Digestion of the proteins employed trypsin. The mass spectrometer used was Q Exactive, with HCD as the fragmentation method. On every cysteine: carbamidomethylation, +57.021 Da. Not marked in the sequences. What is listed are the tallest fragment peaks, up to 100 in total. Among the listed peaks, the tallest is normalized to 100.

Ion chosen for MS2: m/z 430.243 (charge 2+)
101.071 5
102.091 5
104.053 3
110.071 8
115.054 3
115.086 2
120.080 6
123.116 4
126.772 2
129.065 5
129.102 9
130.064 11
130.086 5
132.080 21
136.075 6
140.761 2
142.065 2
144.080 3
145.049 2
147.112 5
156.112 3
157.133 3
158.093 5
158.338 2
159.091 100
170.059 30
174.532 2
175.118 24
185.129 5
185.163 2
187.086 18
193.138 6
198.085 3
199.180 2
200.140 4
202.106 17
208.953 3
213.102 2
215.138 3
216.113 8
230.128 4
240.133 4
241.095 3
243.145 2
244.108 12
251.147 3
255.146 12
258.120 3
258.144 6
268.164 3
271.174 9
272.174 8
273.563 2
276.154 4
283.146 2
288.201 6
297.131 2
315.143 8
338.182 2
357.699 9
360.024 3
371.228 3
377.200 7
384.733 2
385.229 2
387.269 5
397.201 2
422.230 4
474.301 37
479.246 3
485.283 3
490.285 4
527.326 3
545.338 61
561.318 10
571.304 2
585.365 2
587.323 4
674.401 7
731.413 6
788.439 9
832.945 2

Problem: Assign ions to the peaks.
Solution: 175.118 = y_1 | 288.201 = y_2 | 387.269 = y_3 | 474.301 = y_4 | 545.338 = y_5 | 731.413 = y_6 | 788.439 = y_7 | 129.065 = b_2 | 315.143 = b_3 | 158.093 = y_1-NH3 | 271.174 = y_2-NH3 | 527.326 = y_5-H2O | 357.699 = y_6-NH3++ | 297.131 = b_3-H2O | 101.071 = a_2 | 216.113 = int(GW-CO) | 230.128 = int(WA-CO) | 240.133 = int(ASV-H2O) | 244.108 = int(GW) | 258.120 = int(WA) | 258.144 = int(ASV) | 371.228 = int(ASVI) | 159.091 = immonium W

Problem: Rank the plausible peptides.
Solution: AGWASVIR
How sure: 0.99

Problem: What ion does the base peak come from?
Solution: That peak, m/z 159.091, is immonium W: the immonium ion of tryptophan.

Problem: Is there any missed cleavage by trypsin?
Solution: No, none.